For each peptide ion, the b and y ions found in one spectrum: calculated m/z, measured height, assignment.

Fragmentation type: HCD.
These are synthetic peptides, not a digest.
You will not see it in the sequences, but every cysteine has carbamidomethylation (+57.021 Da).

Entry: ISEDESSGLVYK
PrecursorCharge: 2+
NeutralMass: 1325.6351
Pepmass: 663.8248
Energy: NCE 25
data:
- [147.113, 19, "y1"]
- [201.123, 92, "b2"]
- [310.176, 65, "y2"]
- [330.166, 9, "b3"]
- [377.211, 1, "y7++"]
- [409.245, 28, "y3"]
- [441.732, 1, "y8++"]
- [445.193, 24, "b4"]
- [499.245, 2, "y9++"]
- [522.329, 5, "y4"]
- [563.767, 20, "y10++"]
- [574.235, 13, "b5"]
- [579.350, 27, "y5"]
- [607.283, 28, "y11++"]
- [661.268, 3, "b6"]
- [666.382, 38, "y6"]
- [748.300, 1, "b7"]
- [753.414, 73, "y7"]
- [805.321, 4, "b8"]
- [882.457, 35, "y8"]
- [918.405, 5, "b9"]
- [997.484, 74, "y9"]
- [1017.474, 6, "b10"]
- [1126.526, 86, "y10"]
- [1180.537, 2, "b11"]
- [1213.558, 100, "y11"]

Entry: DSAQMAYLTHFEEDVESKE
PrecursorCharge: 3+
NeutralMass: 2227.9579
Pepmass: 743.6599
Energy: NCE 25
data:
- [148.060, 3, "y1"]
- [203.066, 29, "b2"]
- [274.103, 15, "b3"]
- [276.155, 10, "y2"]
- [363.187, 24, "y3"]
- [402.162, 26, "b4"]
- [492.230, 11, "y4"]
- [533.202, 13, "b5"]
- [591.298, 14, "y5"]
- [604.240, 6, "b6"]
- [624.773, 10, "y10++"]
- [675.296, 19, "y11++"]
- [706.325, 8, "y6"]
- [731.838, 27, "y12++"]
- [767.303, 2, "b7"]
- [813.370, 52, "y13++"]
- [835.368, 8, "y7"]
- [848.889, 93, "y14++"]
- [914.409, 100, "y15++"]
- [964.411, 7, "y8"]
- [978.438, 26, "y16++"]
- [1013.957, 21, "y17++"]
- [1111.479, 12, "y9"]
- [1248.538, 7, "y10"]
- [1349.586, 9, "y11"]

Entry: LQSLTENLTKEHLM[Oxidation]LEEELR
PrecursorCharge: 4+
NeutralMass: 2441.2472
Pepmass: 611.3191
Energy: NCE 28
data:
- [175.119, 5, "y1"]
- [242.150, 27, "b2"]
- [288.203, 4, "y2"]
- [329.182, 4, "b3"]
- [442.266, 2, "b4"]
- [524.771, 1, "y8++"]
- [546.288, 4, "y4"]
- [590.973, 3, "y14+++"]
- [593.300, 4, "y9++"]
- [633.988, 4, "y15+++"]
- [657.822, 3, "y10++"]
- [667.670, 21, "y16+++"]
- [675.331, 5, "y5"]
- [705.365, 9, "y17+++"]
- [721.869, 3, "y11++"]
- [734.375, 100, "y18+++"]
- [772.393, 18, "y12++"]
- [777.062, 13, "y19+++"]
- [786.399, 3, "b7"]
- [788.415, 7, "y6"]
- [828.935, 5, "y13++"]
- [885.956, 7, "y14++"]
- [935.450, 4, "y7"]
- [950.478, 7, "y15++"]
- [1001.002, 11, "y16++"]

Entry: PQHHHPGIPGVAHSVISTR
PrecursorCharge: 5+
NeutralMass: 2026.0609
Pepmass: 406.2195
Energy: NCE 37
data:
- [175.119, 100, "y1"]
- [226.119, 23, "b2"]
- [319.151, 20, "b5++"]
- [363.199, 56, "y3"]
- [396.188, 40, "b7++"]
- [400.225, 26, "y7++"]
- [452.730, 17, "b8++"]
- [476.283, 34, "y4"]
- [500.236, 21, "b4"]
- [575.351, 35, "y5"]
- [614.820, 14, "b12++"]
- [637.295, 27, "b5"]
- [662.383, 62, "y6"]
- [799.442, 14, "y7"]
- [870.479, 11, "y8"]

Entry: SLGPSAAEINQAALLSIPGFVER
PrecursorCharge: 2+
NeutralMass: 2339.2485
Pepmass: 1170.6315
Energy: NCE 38
data:
- [175.119, 42, "y1"]
- [201.123, 8, "b2"]
- [403.230, 9, "y3"]
- [607.320, 9, "y5"]
- [704.373, 100, "y6"]
- [817.457, 16, "y7"]
- [904.489, 39, "y8"]
- [1017.573, 24, "y9"]
- [1130.657, 20, "y10"]
- [1201.694, 24, "y11"]
- [1272.731, 26, "y12"]
- [1400.790, 15, "y13"]
- [1514.833, 34, "y14"]
- [1627.917, 19, "y15"]
- [1827.996, 9, "y17"]

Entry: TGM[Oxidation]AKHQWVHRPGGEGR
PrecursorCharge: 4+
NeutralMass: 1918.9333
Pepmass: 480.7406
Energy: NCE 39
data:
- [159.076, 37, "b2"]
- [175.119, 46, "y1"]
- [232.140, 51, "y2"]
- [286.643, 13, "y6++"]
- [364.694, 16, "y7++"]
- [433.223, 73, "y8++"]
- [472.573, 37, "y12+++"]
- [482.757, 90, "y9++"]
- [538.950, 20, "y14+++"]
- [572.279, 93, "y6"]
- [575.797, 100, "y10++"]
- [587.962, 13, "y15+++"]
- [606.969, 17, "y16+++"]
- [639.826, 86, "y11++"]
- [708.356, 95, "y12++"]